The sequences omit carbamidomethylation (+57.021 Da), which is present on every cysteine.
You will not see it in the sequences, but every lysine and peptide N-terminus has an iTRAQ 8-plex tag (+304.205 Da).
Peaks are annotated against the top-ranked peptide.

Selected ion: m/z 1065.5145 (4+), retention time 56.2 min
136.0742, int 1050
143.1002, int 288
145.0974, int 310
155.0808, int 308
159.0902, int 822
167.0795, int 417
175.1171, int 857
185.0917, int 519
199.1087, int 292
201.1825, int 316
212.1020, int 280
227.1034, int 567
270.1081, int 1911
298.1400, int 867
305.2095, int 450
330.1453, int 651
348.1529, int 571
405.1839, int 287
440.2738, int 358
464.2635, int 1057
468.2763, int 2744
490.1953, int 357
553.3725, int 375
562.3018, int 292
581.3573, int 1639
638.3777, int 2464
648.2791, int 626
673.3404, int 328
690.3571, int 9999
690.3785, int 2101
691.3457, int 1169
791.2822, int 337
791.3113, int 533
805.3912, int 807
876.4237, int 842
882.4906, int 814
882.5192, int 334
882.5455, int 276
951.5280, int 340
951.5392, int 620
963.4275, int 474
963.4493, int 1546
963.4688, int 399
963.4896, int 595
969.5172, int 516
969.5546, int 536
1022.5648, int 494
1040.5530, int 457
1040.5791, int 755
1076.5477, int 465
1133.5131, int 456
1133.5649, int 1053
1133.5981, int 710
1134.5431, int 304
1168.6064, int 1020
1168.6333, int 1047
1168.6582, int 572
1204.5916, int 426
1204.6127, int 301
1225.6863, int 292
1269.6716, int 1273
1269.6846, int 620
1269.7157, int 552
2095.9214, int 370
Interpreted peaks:
- y_6, 690.36
- b_1, 468.28
- b_3, 638.38
- internal PGD, 270.11
- b_2, 581.36
- y_9, 963.45
- b_9, 1269.67
- y_4, 464.26
- y_11, 1133.56
- imm(Y), 136.07
- b_8, 1168.63
- internal PEA, 298.14
- y_1, 175.12
- y_8, 876.42
- imm(W), 159.09
- b_5, 882.49
- y_7, 805.39
- b_7, 1040.58
- internal PSY-H2O, 330.15
- internal PSY, 348.15
- internal PE, 227.10
- internal PS, 185.09
- b_6, 969.52
- b_7-H2O, 1022.56
- y_10, 1076.55
- cleaved tag, 305.21
- y_12, 1204.59
- internal PS-H2O, 167.08
- a_2, 553.37
- y_20, 2095.92
- a_1, 440.27
- internal PGDYG, 490.20
- b_6-H2O, 951.53
- y_6-NH3, 673.34
- internal GP, 155.08
- internal TP, 199.11
Peptide call: YLGPFSAQTPSYLTGEFPGDYGWDTAGLSADPEAFAR
Certainty: 99%
Chemical formula: C189[13C]7H276N45[15N]O61 | Theoretical neutral mass: 4258.0114 Da | Share of listed intensity explained: 72% | Cleavages seen: 18 of 36 | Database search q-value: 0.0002 | Neutral mass: 4258.029 Da

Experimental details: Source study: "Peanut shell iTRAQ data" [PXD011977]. Sample source (organism): Arachis hypogaea. Conditions of this sample: run type: fraction series; material: shell; extract: high-pH reversed-phase peptide fraction; itraq channels: mixed treatment conditions. Cleaved with trypsin. Instrument used: TripleTOF 5600.